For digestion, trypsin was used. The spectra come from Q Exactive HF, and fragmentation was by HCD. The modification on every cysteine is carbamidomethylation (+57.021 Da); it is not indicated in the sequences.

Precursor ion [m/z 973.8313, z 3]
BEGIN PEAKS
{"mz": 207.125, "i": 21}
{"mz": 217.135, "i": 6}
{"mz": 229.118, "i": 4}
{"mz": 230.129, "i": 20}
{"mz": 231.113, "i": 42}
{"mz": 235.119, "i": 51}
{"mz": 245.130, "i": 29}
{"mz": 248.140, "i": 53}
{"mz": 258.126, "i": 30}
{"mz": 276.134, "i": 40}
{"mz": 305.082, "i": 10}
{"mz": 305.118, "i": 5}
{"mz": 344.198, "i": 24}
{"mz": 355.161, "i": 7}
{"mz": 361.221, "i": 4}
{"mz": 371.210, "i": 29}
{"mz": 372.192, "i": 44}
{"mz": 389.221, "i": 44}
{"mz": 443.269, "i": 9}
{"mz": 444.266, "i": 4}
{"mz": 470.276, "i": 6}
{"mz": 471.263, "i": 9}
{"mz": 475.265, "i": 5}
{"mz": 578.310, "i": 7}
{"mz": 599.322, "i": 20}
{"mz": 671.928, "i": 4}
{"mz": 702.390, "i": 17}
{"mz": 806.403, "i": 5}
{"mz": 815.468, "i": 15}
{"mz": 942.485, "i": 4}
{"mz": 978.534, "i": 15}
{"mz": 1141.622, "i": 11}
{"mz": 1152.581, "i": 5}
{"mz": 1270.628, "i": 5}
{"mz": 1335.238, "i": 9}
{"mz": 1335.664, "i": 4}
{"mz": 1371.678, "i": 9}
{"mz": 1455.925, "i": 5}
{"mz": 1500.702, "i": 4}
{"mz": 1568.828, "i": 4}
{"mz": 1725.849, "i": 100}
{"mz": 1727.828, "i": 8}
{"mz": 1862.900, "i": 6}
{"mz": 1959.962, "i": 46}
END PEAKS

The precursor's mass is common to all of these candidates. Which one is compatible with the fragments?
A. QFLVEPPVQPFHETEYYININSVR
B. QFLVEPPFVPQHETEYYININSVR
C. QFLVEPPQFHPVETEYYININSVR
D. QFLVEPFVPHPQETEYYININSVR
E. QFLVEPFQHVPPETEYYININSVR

Answer: D (QFLVEPFVPHPQETEYYININSVR).

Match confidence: 99%
Labelled peaks:
- 1725.849: y14
- 248.140: a2
- 235.119: int PH
- 1959.962: y16
- 372.192: b3-NH3
- 389.221: b3
- 276.134: b2
- 258.126: b2-H2O
- 371.210: b3-H2O
- 245.130: int PF
- 344.198: y3-NH3
- 207.125: int PH-CO
- 599.322: b5-H2O
- 702.390: y6
- 815.468: y7
- 978.534: y8
- 1141.622: y9
- 1371.678: y11
- 471.263: b4-NH3
- 578.310: int PFVPH
- 355.161: int PQE
- 1862.900: y15
- 217.135: int PF-CO
- 470.276: b4-H2O
- 475.265: y4
- 1270.628: y10
- 229.118: int VE
- 361.221: y3